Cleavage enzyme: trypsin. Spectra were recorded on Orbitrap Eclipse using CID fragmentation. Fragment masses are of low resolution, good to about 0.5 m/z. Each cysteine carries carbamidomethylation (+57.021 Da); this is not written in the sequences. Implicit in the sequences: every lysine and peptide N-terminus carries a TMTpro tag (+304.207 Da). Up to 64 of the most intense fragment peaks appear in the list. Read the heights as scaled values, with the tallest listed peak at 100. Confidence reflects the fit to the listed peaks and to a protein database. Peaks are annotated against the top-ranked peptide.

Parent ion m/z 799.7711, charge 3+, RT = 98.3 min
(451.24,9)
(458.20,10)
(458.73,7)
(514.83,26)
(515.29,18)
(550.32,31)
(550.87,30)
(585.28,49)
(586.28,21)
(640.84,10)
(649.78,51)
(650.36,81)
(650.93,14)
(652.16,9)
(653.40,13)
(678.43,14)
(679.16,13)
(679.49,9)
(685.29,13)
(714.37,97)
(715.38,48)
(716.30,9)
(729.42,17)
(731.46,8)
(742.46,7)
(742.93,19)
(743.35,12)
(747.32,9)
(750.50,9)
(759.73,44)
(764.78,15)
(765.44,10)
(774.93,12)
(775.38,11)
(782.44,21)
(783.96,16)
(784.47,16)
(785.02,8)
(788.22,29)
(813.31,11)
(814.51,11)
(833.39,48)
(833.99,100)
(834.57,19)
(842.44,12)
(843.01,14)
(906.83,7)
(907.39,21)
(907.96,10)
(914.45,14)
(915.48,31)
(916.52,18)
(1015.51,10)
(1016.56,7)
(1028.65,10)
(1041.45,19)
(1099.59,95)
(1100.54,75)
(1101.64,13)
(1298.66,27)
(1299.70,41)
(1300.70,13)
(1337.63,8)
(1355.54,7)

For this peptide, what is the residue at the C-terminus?
R = arginine.

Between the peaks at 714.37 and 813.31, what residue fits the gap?
Subtraction gives 98.94, which matches the residue mass of valine (V) (99.07).

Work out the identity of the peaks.
m/z 585.28: y5
m/z 714.37: y6 +E
m/z 813.31: y7 +V
m/z 914.45: y8 +T
m/z 1015.51: y9 +T
m/z 1298.66: y11 +PW
m/z 649.78: y11^2
m/z 685.29: y12^2 +A
m/z 729.42: b4
m/z 915.48: b6 +GE
m/z 458.73: b6^2
m/z 1028.65: b7 +L
m/z 1099.59: b8 +A
m/z 550.32: b8^2
m/z 842.44: b13^2
m/z 906.83: b14^2 +E
m/z 640.84: y11-H2O^2
m/z 515.29: b2-H2O
m/z 783.96: b12-H2O^2
m/z 833.39: b13-H2O^2
m/z 586.28: y5 M+1
m/z 715.38: y6 M+1
m/z 916.52: b6 M+1
m/z 1016.56: y9 M+1
m/z 1100.54: b8 M+1

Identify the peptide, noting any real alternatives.
IDPVGELAPWTTVEPAELR
Posterior probability: 99%